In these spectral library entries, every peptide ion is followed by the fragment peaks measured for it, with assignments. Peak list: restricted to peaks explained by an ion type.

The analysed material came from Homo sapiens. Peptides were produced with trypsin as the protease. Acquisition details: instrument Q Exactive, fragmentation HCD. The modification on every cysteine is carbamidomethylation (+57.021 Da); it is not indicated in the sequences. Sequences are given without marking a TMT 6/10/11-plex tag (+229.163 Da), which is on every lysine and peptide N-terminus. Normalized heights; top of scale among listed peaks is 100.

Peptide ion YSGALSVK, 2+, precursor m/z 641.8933
136.076 5 Y immonium
230.170 100 tag ion
365.238 16 a1
376.276 52 y1
393.234 18 b1
475.343 13 y2
480.263 4 b2
537.287 6 b3
562.377 14 y3
580.333 4 a4
608.324 16 b4
721.408 6 b5
803.521 6 y6
808.439 16 b6
890.552 5 y7
Probability: 0.99